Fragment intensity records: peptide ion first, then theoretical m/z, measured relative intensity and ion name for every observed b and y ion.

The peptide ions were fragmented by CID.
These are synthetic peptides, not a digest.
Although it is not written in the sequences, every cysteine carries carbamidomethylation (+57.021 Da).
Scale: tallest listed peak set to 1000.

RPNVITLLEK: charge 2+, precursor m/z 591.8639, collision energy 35
254.161,26 <b2+>
276.155,153 <y2+>
290.682,3 <b5++>
302.189,1 <y5++>
341.206,33 <b6++>
368.204,8 <b3+>
389.239,318 <y3+>
397.748,45 <b7++>
408.265,3 <y7++>
454.290,74 <b8++>
467.272,48 <b4+>
502.324,69 <y4+>
513.813,22 <y9++>
518.811,29 <b9++>
580.357,151 <b5+>
603.371,81 <y5+>
681.404,203 <b6+>
716.455,40 <y6+>
794.488,667 <b7+>
815.524,16 <y7+>
907.572,1000 <b8+>
929.567,29 <y8+>
1026.619,125 <y9+>
1036.615,860 <b9+>

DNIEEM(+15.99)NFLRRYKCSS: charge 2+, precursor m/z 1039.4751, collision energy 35
343.161,8 <b3+>
353.113,14 <y3+>
472.204,8 <b4+>
481.208,17 <y4+>
535.282,9 <y8++>
601.246,16 <b5+>
639.793,14 <b10++>
644.271,43 <y5+>
665.838,37 <y10++>
717.843,43 <b11++>
739.356,186 <y11++>
748.282,12 <b6+>
799.375,40 <b12++>
800.372,107 <y6+>
803.877,201 <y12++>
862.325,18 <b7+>
863.422,55 <b13++>
868.398,34 <y13++>
924.940,63 <y14++>
943.438,60 <b14++>
956.473,54 <y7+>
981.962,1000 <y15++>
986.954,333 <b15++>
1069.557,13 <y8+>
1122.477,9 <b9+>
1216.625,23 <y9+>
1278.578,29 <b10+>
1330.668,11 <y10+>
1434.679,9 <b11+>
1477.704,6 <y11+>
1597.743,5 <b12+>
1606.746,1 <y12+>
1725.838,1 <b13+>

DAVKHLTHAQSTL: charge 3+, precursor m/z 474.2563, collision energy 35
187.071,16 <b2+>
233.150,39 <y2+>
276.150,5 <b5++>
286.140,14 <b3+>
320.182,16 <y3+>
328.672,3 <y6++>
332.692,6 <b6++>
379.196,3 <y7++>
383.216,10 <b7++>
414.235,11 <b4+>
448.240,22 <y4+>
487.264,24 <b9++>
504.267,3 <y9++>
519.277,7 <y5+>
551.294,279 <b5+>
568.315,14 <y10++>
594.810,241 <b11++>
617.849,52 <y11++>
645.333,1000 <b12++>
653.367,4 <y12++>
656.336,4 <y6+>
664.378,6 <b6+>
757.384,5 <y7+>
765.425,4 <b7+>
870.468,1 <y8+>
902.484,2 <b8+>
973.521,1 <b9+>
1007.527,1 <y9+>
1101.580,1 <b10+>

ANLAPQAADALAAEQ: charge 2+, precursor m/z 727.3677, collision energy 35
276.119,40 <y2+>
299.171,214 <b3+>
347.156,69 <y3+>
370.208,565 <b4+>
418.193,103 <y4+>
467.261,21 <b5+>
531.277,79 <y5+>
595.320,95 <b6+>
602.314,67 <y6+>
666.357,167 <b7+>
717.341,292 <y7+>
737.394,152 <b8+>
788.378,113 <y8+>
852.421,123 <b9+>
859.416,55 <y9+>
923.458,138 <b10+>
987.474,9 <y10+>
1036.542,314 <b11+>
1084.527,1000 <y11+>
1107.579,237 <b12+>
1155.564,112 <y12+>
1178.616,221 <b13+>
1268.648,4 <y13+>
1307.659,181 <b14+>

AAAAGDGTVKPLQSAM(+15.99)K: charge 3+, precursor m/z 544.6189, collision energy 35
183.096,1 <y3++>
214.119,48 <b3+>
226.612,1 <y4++>
285.156,43 <b4+>
290.642,1 <y5++>
294.148,1 <y2+>
342.177,10 <b5+>
365.185,1 <y3+>
395.710,94 <y7++>
421.722,46 <b10++>
452.217,5 <y4+>
457.204,14 <b6+>
459.758,12 <y8++>
470.248,2 <b11++>
509.292,13 <y9++>
514.226,3 <b7+>
526.790,8 <b12++>
559.816,9 <y10++>
580.276,6 <y5+>
588.326,38 <y11++>
615.273,4 <b8+>
634.336,1 <b14++>
645.840,48 <y12++>
669.854,1 <b15++>
674.350,458 <y13++>
693.360,3 <y6+>
709.869,349 <y14++>
714.342,43 <b9+>
743.372,1 <b16++>
745.388,1000 <y15++>
780.906,35 <y16++>
790.413,85 <y7+>
842.437,28 <b10+>
918.508,2 <y8+>
1052.573,1 <b12+>
1338.701,1 <b15+>

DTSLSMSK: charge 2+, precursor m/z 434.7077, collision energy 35
147.113,22 <y1+>
217.082,310 <b2+>
234.145,75 <y2+>
283.154,1 <y5++>
304.114,42 <b3+>
326.670,13 <y6++>
365.185,71 <y3+>
377.194,55 <y7++>
417.198,701 <b4+>
452.217,610 <y4+>
504.230,35 <b5+>
565.301,227 <y5+>
635.271,49 <b6+>
652.333,1000 <y6+>
722.303,24 <b7+>
753.381,7 <y7+>

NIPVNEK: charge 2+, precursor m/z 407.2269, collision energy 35
147.113,1 <y1+>
228.134,333 <b2+>
245.137,14 <y4++>
276.155,5 <y2+>
293.663,26 <y5++>
325.187,2 <b3+>
350.205,7 <y6++>
390.198,9 <y3+>
424.255,1 <b4+>
489.267,3 <y4+>
538.298,2 <b5+>
586.320,1000 <y5+>
667.341,1 <b6+>
699.404,1 <y6+>

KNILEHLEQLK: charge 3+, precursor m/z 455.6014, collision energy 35
147.113,16 <y1+>
235.160,1 <b4++>
243.145,11 <b2+>
260.197,14 <y2+>
315.695,15 <y5++>
356.229,10 <b3+>
368.211,135 <b6++>
384.224,75 <y6++>
388.255,22 <y3+>
424.753,59 <b7++>
448.745,32 <y7++>
469.313,7 <b4+>
489.274,16 <b8++>
505.287,118 <y8++>
517.298,119 <y4+>
553.304,76 <b9++>
561.830,173 <y9++>
598.356,46 <b5+>
609.846,131 <b10++>
618.851,1000 <y10++>
630.382,166 <y5+>
735.415,28 <b6+>
767.441,41 <y6+>
848.499,1 <b7+>
896.484,28 <y7+>
977.541,12 <b8+>
1009.568,38 <y8+>
1105.600,1 <b9+>

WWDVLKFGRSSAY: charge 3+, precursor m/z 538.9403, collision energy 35
182.081,80 <y1+>
253.118,14 <y2+>
340.150,17 <y3+>
373.166,109 <b2+>
394.190,145 <y7++>
414.724,10 <b6++>
427.182,6 <y4+>
458.238,83 <y8++>
488.193,41 <b3+>
488.258,41 <b7++>
514.780,59 <y9++>
516.769,5 <b8++>
564.314,156 <y10++>
583.283,9 <y5+>
587.261,17 <b4+>
594.819,7 <b9++>
621.828,1000 <y11++>
638.335,6 <b10++>
640.305,140 <y6+>
700.345,69 <b5+>
714.867,502 <y12++>
717.370,286 <b12++>
787.373,231 <y7+>
828.440,17 <b6+>
915.468,22 <y8+>
1028.552,3 <y9+>
1127.621,3 <y10+>

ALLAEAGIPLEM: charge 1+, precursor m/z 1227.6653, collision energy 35
369.250,3 <b4+>
489.238,93 <y4+>
498.292,11 <b5+>
569.329,19 <b6+>
602.322,13 <y5+>
626.351,272 <b7+>
659.343,17 <y6+>
730.380,25 <y7+>
739.435,1000 <b8+>
836.488,41 <b9+>
859.423,16 <y8+>
930.460,14 <y9+>
949.572,79 <b10+>
1043.544,7 <y10+>
1078.614,194 <b11+>
1156.628,1 <y11+>

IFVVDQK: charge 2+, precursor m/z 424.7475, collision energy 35
147.113,2 <y1+>
245.137,1 <y4++>
261.160,443 <b2+>
275.171,136 <y2+>
294.671,7 <y5++>
360.228,104 <b3+>
368.205,8 <y6++>
390.198,46 <y3+>
459.297,23 <b4+>
489.267,218 <y4+>
574.324,149 <b5+>
588.335,1000 <y5+>
702.382,5 <b6+>
735.404,100 <y6+>